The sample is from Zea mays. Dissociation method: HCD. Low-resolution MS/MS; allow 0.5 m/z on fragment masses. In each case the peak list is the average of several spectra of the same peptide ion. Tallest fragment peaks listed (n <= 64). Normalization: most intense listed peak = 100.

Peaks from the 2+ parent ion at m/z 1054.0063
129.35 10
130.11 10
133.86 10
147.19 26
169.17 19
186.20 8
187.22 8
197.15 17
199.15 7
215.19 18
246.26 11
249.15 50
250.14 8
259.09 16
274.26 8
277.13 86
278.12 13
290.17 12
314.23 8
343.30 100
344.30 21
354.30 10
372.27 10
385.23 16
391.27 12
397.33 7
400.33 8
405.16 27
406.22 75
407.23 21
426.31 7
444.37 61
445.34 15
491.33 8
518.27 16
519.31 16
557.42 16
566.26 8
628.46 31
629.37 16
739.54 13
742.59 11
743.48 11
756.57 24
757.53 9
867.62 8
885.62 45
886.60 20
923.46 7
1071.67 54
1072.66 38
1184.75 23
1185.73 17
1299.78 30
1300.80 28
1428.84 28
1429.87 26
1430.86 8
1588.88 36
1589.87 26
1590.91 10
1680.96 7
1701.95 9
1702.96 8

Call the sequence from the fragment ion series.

For precursor m/z 1054.0063 and charge 2+: neutral mass 2105.998 Da.

For the y series, read from the C-terminus and start from water plus a proton (19.018):
y1 147.19: +128.17 = K/Q
y2 246.26: +99.07 = V
y3 343.30: +97.04 = P
y4 444.37: +101.07 = T
y5 557.42: +113.05 = L/I
y6 628.46: +71.04 = A
y7 756.57: +128.11 = K/Q
y8 885.62: +129.05 = E
y9 1071.67: +186.05 = W
y10 1184.75: +113.08 = L/I
y11 1299.78: +115.03 = D
y12 1428.84: +129.06 = E
y? 1588.88: +160.04 = a gap that may be C + G (this step gives no order)
y? 1701.95: +113.07 = L/I
End of the y ladder to MH+: 405.06 = a stretch of undetermined residues

Start at 1.007 (a proton) and follow the b series from the N-terminus:
b2 277.13: +276.12 = a gap that may be E + F, or E + M(+15.99), or L/I + Y (this step gives no order)
b3 406.22: +129.09 = E
b4 519.31: +113.09 = L/I
b? 923.46: +404.15 = a stretch of undetermined residues

The steps fix [gap 276.12]EL[gap 160.04]EDLWE(K/Q)ALTPV(K/Q), where a mass stands for residues that they leave open. Mass does not tell L from I, so L stands for either.

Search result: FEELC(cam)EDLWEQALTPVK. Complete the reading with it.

276.12 = FE (calculated 276.111)
160.04 = C(cam) (calculated 160.031)
Peptide mass: 2105.998 Da (calculated).

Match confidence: almost certain, 99%
Fragment assignments: y1 = 147.19; y2 = 246.26; y3 = 343.30; y4 = 444.37; y5 = 557.42; y6 = 628.46; y7 = 756.57; y8 = 885.62; y9 = 1071.67; y10 = 1184.75; y11 = 1299.78; y12 = 1428.84; y13 = 1588.88; y14 = 1701.95; b2 = 277.13; b3 = 406.22; b4 = 519.31; b7 = 923.46; y1-NH3 = 130.11; y4-H2O = 426.31; y7-NH3 = 739.54; y8-H2O = 867.62; b2-H2O = 259.09; a2 = 249.15; a4 = 491.33; b3 isotope = 407.23; y4 isotope = 445.34; y6 isotope = 629.37; y7 isotope = 757.53; y8 isotope = 886.60; y9 isotope = 1072.66; y10 isotope = 1185.73; y11 isotope = 1300.80; y12 isotope = 1429.87; y13 isotope = 1589.87; y14 isotope = 1702.96